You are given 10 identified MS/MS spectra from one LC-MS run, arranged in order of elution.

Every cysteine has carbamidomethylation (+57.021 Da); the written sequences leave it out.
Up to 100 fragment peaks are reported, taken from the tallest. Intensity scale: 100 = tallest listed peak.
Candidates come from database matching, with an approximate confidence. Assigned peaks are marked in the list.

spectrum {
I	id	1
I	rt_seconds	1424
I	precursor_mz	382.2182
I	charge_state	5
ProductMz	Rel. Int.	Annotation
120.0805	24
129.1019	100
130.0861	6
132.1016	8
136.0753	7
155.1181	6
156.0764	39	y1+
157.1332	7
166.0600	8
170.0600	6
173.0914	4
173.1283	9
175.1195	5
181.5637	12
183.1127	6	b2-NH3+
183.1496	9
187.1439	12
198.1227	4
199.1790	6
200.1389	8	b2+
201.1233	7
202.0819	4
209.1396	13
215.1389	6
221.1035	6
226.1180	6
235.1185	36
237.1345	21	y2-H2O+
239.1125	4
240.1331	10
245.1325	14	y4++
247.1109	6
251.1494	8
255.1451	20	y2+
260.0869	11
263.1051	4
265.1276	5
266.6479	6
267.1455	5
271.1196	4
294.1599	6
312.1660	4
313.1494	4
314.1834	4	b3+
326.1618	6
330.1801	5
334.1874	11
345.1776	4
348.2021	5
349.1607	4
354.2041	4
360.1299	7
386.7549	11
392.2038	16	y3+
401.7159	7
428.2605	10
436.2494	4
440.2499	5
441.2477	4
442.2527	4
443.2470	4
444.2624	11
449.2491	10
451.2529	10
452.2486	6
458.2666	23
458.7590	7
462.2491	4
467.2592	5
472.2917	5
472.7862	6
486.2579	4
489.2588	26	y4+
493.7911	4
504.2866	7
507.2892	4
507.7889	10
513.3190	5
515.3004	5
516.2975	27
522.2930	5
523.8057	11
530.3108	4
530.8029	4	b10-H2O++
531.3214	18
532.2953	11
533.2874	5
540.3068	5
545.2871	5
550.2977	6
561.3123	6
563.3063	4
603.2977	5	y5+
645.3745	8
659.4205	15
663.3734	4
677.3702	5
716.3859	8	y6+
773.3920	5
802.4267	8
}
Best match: AKNSKPIHTTILNPHVH
ID confidence: high
Not ruled out: none close
Calculated monoisotopic mass: 1906.0537 Da | Precursor neutral mass: 1906.055 Da

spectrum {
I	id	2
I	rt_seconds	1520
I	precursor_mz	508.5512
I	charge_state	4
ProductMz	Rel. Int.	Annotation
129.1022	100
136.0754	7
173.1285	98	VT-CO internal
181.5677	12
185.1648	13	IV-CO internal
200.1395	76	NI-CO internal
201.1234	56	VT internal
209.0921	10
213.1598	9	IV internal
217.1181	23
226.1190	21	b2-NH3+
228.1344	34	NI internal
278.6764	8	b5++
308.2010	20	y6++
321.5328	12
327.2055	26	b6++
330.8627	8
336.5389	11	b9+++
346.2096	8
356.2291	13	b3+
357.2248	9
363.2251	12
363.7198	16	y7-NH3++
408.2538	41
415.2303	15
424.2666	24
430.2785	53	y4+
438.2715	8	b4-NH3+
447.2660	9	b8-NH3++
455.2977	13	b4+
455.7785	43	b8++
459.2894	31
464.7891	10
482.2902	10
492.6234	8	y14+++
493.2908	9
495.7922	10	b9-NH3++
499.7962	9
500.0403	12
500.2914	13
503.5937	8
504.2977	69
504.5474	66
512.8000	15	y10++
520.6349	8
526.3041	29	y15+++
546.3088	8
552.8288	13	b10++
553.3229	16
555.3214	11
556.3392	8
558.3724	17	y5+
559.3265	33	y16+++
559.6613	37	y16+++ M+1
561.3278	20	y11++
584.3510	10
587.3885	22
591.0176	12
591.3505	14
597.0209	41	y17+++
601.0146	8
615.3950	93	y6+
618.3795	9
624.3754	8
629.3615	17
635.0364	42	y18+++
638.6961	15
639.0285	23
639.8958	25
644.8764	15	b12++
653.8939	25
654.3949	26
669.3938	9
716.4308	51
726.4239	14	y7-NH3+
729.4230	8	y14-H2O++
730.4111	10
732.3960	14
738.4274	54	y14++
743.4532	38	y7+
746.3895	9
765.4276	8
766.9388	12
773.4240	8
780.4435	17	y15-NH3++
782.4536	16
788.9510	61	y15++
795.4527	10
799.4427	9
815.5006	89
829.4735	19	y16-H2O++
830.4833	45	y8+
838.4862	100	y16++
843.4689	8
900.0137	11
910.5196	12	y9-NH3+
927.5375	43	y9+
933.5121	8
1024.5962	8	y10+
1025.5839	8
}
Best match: KNIVTPRTPPPSQGKGR[+28.0313]GL
ID confidence: fairly high
Not ruled out: none close
Calculated monoisotopic mass: 2030.1749 Da | Precursor neutral mass: 2030.176 Da

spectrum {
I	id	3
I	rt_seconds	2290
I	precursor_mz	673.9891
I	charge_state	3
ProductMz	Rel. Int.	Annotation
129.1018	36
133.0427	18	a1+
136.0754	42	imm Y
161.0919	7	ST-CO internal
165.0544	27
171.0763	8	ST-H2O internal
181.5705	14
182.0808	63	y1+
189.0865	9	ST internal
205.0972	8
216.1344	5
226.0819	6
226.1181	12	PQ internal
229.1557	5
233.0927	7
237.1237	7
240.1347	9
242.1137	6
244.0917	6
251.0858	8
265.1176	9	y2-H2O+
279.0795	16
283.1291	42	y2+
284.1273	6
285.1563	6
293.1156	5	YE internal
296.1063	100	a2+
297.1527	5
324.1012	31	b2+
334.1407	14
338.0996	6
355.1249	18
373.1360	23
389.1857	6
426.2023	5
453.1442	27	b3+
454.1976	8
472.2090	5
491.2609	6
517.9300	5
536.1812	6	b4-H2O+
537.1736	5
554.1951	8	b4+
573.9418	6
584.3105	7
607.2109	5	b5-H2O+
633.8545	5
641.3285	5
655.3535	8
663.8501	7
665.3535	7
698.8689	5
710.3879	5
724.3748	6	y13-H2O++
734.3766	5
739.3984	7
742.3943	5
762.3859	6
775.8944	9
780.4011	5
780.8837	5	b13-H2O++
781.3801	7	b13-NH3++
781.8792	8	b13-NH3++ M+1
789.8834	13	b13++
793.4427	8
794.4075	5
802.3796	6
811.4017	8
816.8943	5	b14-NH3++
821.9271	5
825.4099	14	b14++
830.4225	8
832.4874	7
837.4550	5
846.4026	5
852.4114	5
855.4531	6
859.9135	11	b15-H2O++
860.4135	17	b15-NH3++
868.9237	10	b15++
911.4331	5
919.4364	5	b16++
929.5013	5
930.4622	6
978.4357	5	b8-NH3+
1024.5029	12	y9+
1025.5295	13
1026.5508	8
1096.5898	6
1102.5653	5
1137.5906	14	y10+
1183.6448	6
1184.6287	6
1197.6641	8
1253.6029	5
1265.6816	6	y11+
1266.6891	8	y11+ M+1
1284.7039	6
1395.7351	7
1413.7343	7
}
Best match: CYETAEKITRTPQASTY via the M+1 peak
ID confidence: high
Not ruled out: none close
Calculated monoisotopic mass: 2017.9415 Da | Precursor neutral mass: 2018.945 Da (M+1 peak)

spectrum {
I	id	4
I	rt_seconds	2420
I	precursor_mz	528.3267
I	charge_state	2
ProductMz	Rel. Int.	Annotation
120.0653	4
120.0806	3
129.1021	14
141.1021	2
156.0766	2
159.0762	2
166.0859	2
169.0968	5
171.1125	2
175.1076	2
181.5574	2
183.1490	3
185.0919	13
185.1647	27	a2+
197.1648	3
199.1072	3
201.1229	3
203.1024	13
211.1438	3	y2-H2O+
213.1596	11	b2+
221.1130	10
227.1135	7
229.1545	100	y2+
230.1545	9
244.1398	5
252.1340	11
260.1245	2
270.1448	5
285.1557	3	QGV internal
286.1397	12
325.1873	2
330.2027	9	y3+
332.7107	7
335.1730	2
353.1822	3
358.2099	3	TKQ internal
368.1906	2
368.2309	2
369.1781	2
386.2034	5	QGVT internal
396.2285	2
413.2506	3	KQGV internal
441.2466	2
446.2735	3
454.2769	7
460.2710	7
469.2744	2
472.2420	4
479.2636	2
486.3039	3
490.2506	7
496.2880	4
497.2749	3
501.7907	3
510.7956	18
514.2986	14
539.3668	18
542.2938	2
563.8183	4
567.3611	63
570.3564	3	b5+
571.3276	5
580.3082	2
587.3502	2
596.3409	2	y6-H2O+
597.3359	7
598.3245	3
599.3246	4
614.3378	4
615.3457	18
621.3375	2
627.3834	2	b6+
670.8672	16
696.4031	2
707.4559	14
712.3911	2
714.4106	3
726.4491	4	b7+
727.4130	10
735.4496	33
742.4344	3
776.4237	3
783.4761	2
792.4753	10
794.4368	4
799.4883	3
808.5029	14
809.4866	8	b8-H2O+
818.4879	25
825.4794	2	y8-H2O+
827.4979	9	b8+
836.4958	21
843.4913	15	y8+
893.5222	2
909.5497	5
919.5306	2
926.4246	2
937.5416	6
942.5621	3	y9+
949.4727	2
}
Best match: IVTKQGVTPL
ID confidence: high
Not ruled out: none close
Calculated monoisotopic mass: 1054.6386 Da | Precursor neutral mass: 1054.639 Da

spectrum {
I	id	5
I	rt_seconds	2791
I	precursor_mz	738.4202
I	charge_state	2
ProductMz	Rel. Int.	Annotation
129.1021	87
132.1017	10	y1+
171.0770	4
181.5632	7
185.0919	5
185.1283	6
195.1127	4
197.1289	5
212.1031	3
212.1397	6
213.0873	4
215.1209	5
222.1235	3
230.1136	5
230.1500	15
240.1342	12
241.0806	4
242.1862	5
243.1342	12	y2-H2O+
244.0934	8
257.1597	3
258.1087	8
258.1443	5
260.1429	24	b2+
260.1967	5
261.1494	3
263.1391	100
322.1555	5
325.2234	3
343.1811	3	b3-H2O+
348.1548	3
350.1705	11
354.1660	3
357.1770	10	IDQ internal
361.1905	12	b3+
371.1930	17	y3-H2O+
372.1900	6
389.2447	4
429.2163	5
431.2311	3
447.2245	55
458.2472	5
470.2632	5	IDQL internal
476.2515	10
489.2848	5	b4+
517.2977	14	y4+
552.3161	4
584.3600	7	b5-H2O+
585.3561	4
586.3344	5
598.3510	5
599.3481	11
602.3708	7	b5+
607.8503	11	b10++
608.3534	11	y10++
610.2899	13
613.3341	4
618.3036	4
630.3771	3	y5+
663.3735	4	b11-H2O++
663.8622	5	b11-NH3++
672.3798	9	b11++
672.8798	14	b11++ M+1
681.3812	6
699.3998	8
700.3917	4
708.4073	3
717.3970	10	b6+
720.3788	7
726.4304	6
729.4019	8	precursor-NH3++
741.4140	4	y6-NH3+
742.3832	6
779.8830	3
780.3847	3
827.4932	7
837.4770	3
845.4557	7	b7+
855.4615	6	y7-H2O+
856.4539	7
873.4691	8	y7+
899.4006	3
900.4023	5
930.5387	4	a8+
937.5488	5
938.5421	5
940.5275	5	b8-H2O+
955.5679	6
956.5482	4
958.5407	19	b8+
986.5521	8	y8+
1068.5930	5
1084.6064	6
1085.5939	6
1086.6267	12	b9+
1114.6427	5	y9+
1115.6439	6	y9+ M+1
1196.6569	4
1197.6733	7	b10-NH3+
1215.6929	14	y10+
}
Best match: MKTKIDQLKQEL via the M+1 peak
ID confidence: high
Not ruled out: none close
Calculated monoisotopic mass: 1473.8225 Da | Precursor neutral mass: 1474.826 Da (M+1 peak)

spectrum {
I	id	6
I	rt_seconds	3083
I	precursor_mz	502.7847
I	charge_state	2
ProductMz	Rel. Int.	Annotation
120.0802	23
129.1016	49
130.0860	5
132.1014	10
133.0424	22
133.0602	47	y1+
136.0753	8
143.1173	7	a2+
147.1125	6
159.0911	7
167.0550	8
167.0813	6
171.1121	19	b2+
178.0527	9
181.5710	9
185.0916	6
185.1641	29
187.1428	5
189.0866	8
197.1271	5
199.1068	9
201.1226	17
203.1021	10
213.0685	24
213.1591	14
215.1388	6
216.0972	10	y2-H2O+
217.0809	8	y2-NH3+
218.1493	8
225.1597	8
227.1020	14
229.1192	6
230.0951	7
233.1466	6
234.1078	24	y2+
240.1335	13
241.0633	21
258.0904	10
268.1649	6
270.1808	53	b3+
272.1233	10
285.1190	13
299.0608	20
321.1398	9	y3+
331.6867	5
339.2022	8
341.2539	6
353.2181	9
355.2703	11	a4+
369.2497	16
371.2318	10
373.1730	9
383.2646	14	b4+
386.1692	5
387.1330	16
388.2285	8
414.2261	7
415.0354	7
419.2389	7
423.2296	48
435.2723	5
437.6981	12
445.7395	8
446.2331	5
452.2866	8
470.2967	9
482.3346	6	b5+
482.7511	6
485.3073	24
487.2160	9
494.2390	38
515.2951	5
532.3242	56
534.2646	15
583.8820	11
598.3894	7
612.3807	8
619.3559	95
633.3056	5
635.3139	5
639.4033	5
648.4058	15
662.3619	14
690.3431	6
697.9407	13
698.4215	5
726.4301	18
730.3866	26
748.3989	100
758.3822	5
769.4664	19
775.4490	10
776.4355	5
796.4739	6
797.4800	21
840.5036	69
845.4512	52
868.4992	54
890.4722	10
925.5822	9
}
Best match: IGVIVTTSTN
ID confidence: fairly high
Not ruled out: none close
Calculated monoisotopic mass: 1003.5550 Da | Precursor neutral mass: 1003.555 Da

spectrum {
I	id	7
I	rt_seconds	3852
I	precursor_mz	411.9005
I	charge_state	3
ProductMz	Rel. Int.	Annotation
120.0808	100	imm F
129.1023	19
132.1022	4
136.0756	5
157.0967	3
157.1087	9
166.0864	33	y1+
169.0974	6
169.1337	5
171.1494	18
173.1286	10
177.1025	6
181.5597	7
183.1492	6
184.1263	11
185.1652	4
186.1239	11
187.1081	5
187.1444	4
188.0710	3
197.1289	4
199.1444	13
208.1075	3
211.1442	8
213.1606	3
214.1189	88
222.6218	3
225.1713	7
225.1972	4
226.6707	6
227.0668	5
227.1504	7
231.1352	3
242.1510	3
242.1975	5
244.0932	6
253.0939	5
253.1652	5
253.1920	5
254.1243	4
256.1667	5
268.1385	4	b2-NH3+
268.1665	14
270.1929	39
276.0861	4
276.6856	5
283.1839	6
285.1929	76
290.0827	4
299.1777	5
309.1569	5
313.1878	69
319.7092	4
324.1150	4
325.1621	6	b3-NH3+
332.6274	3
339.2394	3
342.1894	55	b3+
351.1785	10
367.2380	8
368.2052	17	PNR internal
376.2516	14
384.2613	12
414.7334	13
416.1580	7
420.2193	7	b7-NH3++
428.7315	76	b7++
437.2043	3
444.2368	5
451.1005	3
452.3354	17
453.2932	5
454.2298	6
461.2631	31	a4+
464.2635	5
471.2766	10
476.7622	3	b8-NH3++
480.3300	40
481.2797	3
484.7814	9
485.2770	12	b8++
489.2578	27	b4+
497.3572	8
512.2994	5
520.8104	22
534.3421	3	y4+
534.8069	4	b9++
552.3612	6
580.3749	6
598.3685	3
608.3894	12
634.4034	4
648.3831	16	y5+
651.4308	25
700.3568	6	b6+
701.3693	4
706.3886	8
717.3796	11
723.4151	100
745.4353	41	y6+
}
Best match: RQGFPNRIVF
ID confidence: high
Not ruled out: none close
Calculated monoisotopic mass: 1232.6778 Da | Precursor neutral mass: 1232.680 Da

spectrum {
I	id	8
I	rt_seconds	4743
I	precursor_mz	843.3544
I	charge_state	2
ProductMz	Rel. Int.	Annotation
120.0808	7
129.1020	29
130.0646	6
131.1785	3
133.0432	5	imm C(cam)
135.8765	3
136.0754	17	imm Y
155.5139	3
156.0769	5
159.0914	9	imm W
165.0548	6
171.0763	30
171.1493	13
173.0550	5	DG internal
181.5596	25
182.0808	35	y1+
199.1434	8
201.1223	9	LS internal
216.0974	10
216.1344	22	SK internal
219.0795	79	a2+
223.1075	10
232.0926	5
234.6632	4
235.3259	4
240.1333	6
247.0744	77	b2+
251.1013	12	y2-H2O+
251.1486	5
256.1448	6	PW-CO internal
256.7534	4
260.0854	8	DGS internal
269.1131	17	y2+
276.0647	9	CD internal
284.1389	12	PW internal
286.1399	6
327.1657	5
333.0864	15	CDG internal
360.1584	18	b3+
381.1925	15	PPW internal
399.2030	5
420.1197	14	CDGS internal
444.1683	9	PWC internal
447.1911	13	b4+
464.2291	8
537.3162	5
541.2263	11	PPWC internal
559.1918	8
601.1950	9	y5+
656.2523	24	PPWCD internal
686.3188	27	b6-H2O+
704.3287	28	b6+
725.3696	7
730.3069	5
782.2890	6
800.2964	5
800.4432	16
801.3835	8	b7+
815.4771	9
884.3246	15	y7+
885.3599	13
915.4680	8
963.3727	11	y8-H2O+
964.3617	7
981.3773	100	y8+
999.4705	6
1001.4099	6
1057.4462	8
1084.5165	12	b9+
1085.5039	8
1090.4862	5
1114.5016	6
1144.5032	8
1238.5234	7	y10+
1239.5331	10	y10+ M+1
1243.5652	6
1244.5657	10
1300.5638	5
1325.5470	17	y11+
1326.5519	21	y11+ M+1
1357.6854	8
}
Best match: DMLSKEPPWCDGSY via the M+1 peak
ID confidence: high
Not ruled out: none close
Calculated monoisotopic mass: 1683.6909 Da | Precursor neutral mass: 1684.694 Da (M+1 peak)

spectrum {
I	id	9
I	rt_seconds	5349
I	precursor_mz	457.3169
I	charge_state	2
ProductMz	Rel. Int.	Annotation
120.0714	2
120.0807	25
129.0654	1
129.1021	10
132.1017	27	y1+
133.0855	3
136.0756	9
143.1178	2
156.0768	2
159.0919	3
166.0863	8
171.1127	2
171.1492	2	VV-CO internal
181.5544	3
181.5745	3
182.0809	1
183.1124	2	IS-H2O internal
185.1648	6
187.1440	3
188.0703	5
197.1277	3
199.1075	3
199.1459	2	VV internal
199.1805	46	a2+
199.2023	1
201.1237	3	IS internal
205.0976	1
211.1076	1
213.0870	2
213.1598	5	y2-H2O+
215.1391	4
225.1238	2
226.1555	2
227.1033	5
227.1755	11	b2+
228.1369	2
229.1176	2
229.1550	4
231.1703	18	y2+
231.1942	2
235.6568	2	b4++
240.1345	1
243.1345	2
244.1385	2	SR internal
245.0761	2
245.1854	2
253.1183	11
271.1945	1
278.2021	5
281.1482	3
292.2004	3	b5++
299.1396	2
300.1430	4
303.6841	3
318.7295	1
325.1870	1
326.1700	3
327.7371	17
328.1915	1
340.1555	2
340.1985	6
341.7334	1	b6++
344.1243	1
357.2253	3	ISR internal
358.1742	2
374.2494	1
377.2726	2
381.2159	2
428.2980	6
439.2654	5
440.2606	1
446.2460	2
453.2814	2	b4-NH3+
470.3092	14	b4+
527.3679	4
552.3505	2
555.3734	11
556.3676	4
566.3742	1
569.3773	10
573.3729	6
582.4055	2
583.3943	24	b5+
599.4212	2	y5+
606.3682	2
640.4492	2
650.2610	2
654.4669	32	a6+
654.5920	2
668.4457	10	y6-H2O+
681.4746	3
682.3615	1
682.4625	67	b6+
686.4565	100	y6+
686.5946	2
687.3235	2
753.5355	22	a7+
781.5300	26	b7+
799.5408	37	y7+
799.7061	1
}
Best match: IISRLVVL via the M+1 peak
ID confidence: fairly high
Not ruled out: LLSRLVVL via the M+1 peak [very low]
Calculated monoisotopic mass: 911.6168 Da | Precursor neutral mass: 912.619 Da (M+1 peak)

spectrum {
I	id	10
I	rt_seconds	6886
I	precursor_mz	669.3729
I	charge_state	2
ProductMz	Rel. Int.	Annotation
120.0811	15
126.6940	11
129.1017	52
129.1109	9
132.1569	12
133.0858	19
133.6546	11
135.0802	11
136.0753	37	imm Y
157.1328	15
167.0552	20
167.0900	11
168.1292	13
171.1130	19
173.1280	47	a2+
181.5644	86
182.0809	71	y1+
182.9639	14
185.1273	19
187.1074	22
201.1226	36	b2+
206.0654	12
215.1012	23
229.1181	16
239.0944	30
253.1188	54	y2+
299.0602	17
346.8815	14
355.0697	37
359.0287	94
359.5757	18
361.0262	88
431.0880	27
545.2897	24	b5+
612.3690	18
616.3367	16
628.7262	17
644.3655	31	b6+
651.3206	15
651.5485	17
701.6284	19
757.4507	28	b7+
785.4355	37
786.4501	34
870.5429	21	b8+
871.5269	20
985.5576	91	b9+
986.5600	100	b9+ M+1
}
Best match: SLTKDVLLDVAY via the M+1 peak
ID confidence: high
Not ruled out: none close
Calculated monoisotopic mass: 1335.7286 Da | Precursor neutral mass: 1336.731 Da (M+1 peak)

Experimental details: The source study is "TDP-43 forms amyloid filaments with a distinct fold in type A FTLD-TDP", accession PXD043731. Organism(s): Homo sapiens. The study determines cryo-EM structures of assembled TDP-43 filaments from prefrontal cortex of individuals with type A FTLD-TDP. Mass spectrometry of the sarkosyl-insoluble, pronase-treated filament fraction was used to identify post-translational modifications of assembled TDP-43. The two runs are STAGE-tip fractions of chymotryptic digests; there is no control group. Enzymatic digestion was performed using chymotrypsin. Instrument and fragmentation method: Orbitrap Eclipse, HCD.